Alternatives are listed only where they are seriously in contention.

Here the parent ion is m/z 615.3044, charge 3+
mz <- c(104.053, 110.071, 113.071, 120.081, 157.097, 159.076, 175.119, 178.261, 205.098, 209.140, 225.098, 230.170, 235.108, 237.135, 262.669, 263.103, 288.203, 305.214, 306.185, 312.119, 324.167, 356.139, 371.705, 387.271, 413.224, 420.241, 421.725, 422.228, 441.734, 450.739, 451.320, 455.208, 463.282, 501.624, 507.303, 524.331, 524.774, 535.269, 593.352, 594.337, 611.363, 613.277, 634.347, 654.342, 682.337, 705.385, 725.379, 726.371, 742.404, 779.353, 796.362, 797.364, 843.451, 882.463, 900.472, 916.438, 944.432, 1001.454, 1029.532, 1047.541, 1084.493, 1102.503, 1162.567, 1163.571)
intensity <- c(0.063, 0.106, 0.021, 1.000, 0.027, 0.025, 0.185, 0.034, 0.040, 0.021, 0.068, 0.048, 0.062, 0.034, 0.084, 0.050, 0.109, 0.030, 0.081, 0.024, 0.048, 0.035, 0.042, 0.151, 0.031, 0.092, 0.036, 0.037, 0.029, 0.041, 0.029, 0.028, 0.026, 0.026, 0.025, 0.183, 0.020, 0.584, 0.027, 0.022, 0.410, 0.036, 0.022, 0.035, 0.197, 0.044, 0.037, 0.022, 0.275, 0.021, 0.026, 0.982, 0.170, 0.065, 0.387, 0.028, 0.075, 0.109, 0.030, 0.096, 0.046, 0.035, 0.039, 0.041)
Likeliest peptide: (tmtpro)-DDFDFGTMSHVIR
Reliability: 99%
Runners-up: -
Modifications: a TMTpro tag on the N-terminus
Elemental formula: C75[13C]7H123N19[15N]2O25S
Matched intensity: 94%
Cleavages seen: 12 of 12
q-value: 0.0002
From protein: NAD(P) transhydrogenase, mitochondrial (Nnt, Q61941)
Protein positions: 412-424
Protein's organism: Mus musculus
Precursor neutral mass: 1842.891 Da
Residues the ladder does not order: none
Fragment annotation: 104.053 is imm. M | 110.071 is imm. H | 120.081 is imm. F | 159.076 is internal GT | 175.119 is y(1) | 205.098 is internal FG | 209.140 is internal HV-CO | 225.098 is internal SH | 235.108 is internal DF-CO | 237.135 is internal HV | 262.669 is y(4)++ | 263.103 is internal DF | 288.203 is y(2) | 305.214 is cleaved tag | 306.185 is y(5)++ | 324.167 is internal SHV | 356.139 is internal MSH | 371.705 is y(6)++ | 387.271 is y(3) | 413.224 is y(7)-H2O++ | 420.241 is b(1) | 422.228 is y(7)++ | 441.734 is y(8)-H2O++ | 450.739 is y(8)++ | 455.208 is internal MSHV | 507.303 is y(4)-NH3 | 524.331 is y(4) | 535.269 is b(2) | 593.352 is y(5)-H2O | 594.337 is y(5)-NH3 | 611.363 is y(5) | 654.342 is a(3) | 682.337 is b(3) | 725.379 is y(6)-NH3 | 742.404 is y(6) | 779.353 is b(4)-H2O | 797.364 is b(4) | 843.451 is y(7) | 882.463 is y(8)-H2O | 900.472 is y(8) | 916.438 is a(5) | 944.432 is b(5) | 1001.454 is b(6) | 1029.532 is y(9)-H2O | 1047.541 is y(9) | 1084.493 is b(7)-H2O | 1102.503 is b(7) | 1162.567 is y(10) | 1163.571 is y(10) M+1

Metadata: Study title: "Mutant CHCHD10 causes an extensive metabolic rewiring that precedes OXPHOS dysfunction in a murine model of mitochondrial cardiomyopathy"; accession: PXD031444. The specimen is from Mus musculus. Recorded for this sample: material: heart. Protease for the digest: trypsin. The peptide ions were fragmented by HCD; the mass spectrometer was Orbitrap Fusion Lumos.